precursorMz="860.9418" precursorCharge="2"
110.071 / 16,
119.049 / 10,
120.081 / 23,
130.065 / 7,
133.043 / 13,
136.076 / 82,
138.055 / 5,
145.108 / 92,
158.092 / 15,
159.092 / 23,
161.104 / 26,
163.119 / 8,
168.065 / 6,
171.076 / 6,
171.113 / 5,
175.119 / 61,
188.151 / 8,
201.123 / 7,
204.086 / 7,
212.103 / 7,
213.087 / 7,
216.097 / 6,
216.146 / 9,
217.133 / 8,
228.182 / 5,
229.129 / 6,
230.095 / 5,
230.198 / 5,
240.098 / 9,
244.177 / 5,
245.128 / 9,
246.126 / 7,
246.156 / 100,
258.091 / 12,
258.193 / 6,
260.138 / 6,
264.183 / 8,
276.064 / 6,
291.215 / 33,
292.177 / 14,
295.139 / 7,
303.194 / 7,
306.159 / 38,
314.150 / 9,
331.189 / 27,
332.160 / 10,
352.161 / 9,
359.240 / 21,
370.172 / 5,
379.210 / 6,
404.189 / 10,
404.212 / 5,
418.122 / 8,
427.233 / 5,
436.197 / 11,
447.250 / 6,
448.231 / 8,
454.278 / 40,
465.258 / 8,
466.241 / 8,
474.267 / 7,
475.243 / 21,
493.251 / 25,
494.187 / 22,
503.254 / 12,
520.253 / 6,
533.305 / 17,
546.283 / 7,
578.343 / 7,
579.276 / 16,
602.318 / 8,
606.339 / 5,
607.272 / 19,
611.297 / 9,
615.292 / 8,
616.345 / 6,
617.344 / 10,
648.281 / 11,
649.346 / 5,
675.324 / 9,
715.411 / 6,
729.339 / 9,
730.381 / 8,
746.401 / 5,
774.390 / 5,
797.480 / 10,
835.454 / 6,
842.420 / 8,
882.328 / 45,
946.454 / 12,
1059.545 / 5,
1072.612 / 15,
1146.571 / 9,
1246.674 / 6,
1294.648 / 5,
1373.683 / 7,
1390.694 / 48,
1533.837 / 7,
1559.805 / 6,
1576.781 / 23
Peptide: [iTRAQ4plex]-WPFSLSEQQLDAR, 99%
Intensity explained: 34%
Backbone bonds with an ion: 9 of 12
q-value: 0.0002
Measured neutral mass: 1719.869 Da
Order not fixed by the main ion series: P2-F3, S6-E7, L10-D11
Labelled peaks: 175.12 [y1], 246.16 [y2], 474.27 [y4], 602.32 [y5], 730.38 [y6], 946.45 [y8], 1059.55 [y9], 1146.57 [y10], 1390.69 [y12], 331.19 [b1], 158.09 [y1-NH3], 229.13 [y2-NH3], 1373.68 [y12-NH3], 303.19 [a1], 314.15 [int PFS-H2O], 332.16 [int PFS], 120.08 [immonium F], 159.09 [immonium W], 145.11 [intact tag]

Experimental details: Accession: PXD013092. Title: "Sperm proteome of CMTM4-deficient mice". The origin of the sample is Mus musculus. Cmtm4 knockout mice made by CRISPR-Cas9 show male infertility. Sperm proteins from pooled knockout and wild-type mice were compared by iTRAQ-labelled quantitative proteomics. Sample details: material: sperm; itraq mix: Cmtm4 knockout and wild type. Protease: trypsin. The mass spectrometer was Q Exactive.